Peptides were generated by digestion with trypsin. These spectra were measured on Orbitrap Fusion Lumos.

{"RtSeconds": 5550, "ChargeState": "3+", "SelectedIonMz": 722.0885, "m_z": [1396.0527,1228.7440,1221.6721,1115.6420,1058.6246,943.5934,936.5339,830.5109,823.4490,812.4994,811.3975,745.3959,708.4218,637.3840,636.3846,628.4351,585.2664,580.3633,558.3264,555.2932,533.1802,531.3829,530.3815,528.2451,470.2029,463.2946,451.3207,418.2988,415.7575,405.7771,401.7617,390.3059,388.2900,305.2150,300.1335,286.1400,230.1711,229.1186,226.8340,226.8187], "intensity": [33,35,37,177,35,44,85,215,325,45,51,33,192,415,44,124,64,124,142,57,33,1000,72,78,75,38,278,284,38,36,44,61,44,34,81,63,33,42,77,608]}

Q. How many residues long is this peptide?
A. Residues: 14.

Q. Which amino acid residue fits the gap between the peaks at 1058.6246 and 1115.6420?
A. A residue mass of 57.0215, that of glycine (G), matches the observed gap of 57.0174.

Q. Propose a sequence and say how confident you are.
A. (+304.21)-LLPW(+15.99)IDGLLDAGEK(+304.21)
Certainty: highly likely

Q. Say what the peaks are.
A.
229.1186 internal ID
286.1400 internal IDG
300.1335 internal PW(+15.99)
305.2150 intact tag
390.3059 a1
418.2988 b1
451.3207 y1
528.2451 internal PW(+15.99)ID
531.3829 b2
580.3633 y2
585.2664 internal PW(+15.99)IDG
628.4351 b3
637.3840 y3
708.4218 y4
812.4994 b4-H2O
823.4490 y5
830.5109 b4
936.5339 y6
943.5934 b5
1058.6246 b6
1115.6420 b7
1221.6721 y9